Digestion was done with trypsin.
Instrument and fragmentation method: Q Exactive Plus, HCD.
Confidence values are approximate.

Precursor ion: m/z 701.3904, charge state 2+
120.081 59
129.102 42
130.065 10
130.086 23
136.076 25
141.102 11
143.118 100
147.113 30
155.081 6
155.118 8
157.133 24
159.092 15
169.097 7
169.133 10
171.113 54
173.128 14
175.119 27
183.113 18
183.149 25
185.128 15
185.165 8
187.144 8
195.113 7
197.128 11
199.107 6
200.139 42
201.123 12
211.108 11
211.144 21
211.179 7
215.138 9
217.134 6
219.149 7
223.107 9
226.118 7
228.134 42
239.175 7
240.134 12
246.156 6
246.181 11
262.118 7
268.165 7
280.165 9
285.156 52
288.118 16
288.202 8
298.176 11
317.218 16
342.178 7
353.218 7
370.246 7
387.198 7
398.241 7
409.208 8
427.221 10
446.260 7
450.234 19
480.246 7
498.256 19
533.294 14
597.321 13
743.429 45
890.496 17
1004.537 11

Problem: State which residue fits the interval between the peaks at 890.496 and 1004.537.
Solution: The gap is 114.041, which matches asparagine (N), residue mass 114.043.

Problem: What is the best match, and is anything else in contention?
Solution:
1) GLNLNFPLSEAVK | confident, 99%

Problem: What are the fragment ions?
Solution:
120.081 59 imm. F
129.102 42 y1-H2O
130.065 10 unknown
130.086 23 y1-NH3
136.076 25 unknown
141.102 11 unknown
143.118 100 a2
147.113 30 y1
155.081 6 unknown
155.118 8 unknown
157.133 24 unknown
159.092 15 unknown
169.097 7 unknown
169.133 10 unknown
171.113 54 b2
173.128 14 internal LS-CO
175.119 27 unknown
183.113 18 internal LS-H2O
183.149 25 internal PL-CO
185.128 15 unknown
185.165 8 unknown
187.144 8 unknown
195.113 7 unknown
197.128 11 unknown
199.107 6 unknown
200.139 42 internal LN-CO
201.123 12 internal LS
211.108 11 unknown
211.144 21 internal PL
211.179 7 unknown
215.138 9 unknown
217.134 6 unknown
219.149 7 unknown
223.107 9 unknown
226.118 7 unknown
228.134 42 internal LN
239.175 7 unknown
240.134 12 unknown
246.156 6 unknown
246.181 11 y2
262.118 7 internal NF
268.165 7 unknown
280.165 9 internal PLS-H2O
285.156 52 b3
288.118 16 internal SEA
288.202 8 unknown
298.176 11 internal PLS
317.218 16 y3
342.178 7 internal NLN
353.218 7 unknown
370.246 7 a4
387.198 7 unknown
398.241 7 b4
409.208 8 unknown
427.221 10 internal PLSE
446.260 7 y4
450.234 19 unknown
480.246 7 unknown
498.256 19 internal PLSEA
533.294 14 y5
597.321 13 internal PLSEAV
743.429 45 y7
890.496 17 y8
1004.537 11 y9